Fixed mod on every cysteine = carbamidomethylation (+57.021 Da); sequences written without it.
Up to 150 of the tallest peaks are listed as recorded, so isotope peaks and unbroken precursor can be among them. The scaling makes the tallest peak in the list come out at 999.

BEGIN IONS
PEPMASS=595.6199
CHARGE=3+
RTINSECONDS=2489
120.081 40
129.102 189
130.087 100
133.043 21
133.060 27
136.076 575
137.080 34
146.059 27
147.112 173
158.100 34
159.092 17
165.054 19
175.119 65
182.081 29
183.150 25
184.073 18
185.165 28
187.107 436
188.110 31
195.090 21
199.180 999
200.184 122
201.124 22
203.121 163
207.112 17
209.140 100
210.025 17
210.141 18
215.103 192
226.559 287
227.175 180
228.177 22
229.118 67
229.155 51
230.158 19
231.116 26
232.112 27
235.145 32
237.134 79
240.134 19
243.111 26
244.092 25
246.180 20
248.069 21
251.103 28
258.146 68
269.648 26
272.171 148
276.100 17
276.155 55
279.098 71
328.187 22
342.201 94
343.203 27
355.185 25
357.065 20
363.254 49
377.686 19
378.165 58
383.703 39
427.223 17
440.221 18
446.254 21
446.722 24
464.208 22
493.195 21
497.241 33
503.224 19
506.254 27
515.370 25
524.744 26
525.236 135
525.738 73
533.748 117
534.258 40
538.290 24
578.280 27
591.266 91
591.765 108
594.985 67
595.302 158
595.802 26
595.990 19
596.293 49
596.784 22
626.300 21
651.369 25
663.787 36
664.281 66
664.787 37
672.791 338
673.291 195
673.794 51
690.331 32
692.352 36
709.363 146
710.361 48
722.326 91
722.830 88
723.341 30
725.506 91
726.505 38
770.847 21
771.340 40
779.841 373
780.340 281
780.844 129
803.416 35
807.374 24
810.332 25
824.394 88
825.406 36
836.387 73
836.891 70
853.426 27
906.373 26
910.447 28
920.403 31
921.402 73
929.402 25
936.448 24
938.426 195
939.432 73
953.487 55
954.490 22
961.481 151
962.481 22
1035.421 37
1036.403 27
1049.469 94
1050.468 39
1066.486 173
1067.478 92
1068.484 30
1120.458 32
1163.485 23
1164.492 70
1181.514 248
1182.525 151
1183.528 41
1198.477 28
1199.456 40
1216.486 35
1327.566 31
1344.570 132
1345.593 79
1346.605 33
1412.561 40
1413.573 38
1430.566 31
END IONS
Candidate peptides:
1. LIDVYDQNDNRYEK | 99%
Molecular formula: C77H117N21O28 | Error: +0.1 ppm | Bonds covered: 11 of 13 | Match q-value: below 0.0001 | Protein match: Uncharacterized protein (Ferpe_1343, H9UD27) | Protein positions: 487-500 | Taxon: Fervidobacterium pennivorans | Specificity: one end was not made by the enzyme | Stretches of unproven order: N10-Y12
Fragment matches: 129.102 = y1-H2O, 130.087 = y1-NH3, 136.076 = Imm-Y, 137.080 = Imm-Y iso1, 147.112 = y1, 187.107 = DV-CO internal, 188.110 = DV-CO internal iso1, 199.180 = a2, 200.184 = a2 iso1, 201.124 = ID-CO internal, 215.103 = DV internal, 227.175 = b2, 228.177 = b2 iso1, 229.118 = ID internal, 243.111 = QN internal, 244.092 = DQ internal, 251.103 = YD-CO internal, 258.146 = y2-H2O, 276.155 = y2, 279.098 = YD internal, 328.187 = IDV internal, 342.201 = b3, 343.203 = b3 iso1, 355.185 = y5^2, 378.165 = DVY internal, 493.195 = DVYD internal, 524.744 = y8-H2O^2, 525.236 = y8-NH3^2, 525.738 = y8-NH3^2 iso1, 533.748 = y8^2, 591.266 = y9^2, 591.765 = y9^2 iso1, 663.787 = y10-H2O^2, 664.281 = y10-NH3^2, 664.787 = y10-NH3^2 iso1, 672.791 = y10^2, 673.291 = y10^2 iso1, 673.794 = y10^2 iso2, 709.363 = y5, 710.361 = y5 iso1, 722.326 = y11^2, 722.830 = y11^2 iso1, 770.847 = y12-H2O^2, 771.340 = y12-NH3^2, 779.841 = y12^2, 780.340 = y12^2 iso1, 780.844 = y12^2 iso2, 807.374 = y6-NH3, 824.394 = y6, 836.387 = y13^2, 836.891 = y13^2 iso1, 921.402 = y7-NH3, 938.426 = y7, 939.432 = y7 iso1, 1049.469 = y8-NH3, 1050.468 = y8-NH3 iso1, 1066.486 = y8, 1163.485 = y9-H2O, 1164.492 = y9-NH3, 1181.514 = y9, 1182.525 = y9 iso1, 1183.528 = y9 iso2, 1327.566 = y10-NH3, 1344.570 = y10

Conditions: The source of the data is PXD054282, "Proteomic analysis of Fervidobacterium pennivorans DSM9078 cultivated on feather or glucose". Sampled organism(s): Fervidobacterium pennivorans DSM 9078. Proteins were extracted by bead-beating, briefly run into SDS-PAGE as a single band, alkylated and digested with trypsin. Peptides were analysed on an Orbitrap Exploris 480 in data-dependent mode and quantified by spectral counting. Proteins were digested with trypsin. The experiment used Orbitrap Exploris 480 as its mass spectrometer.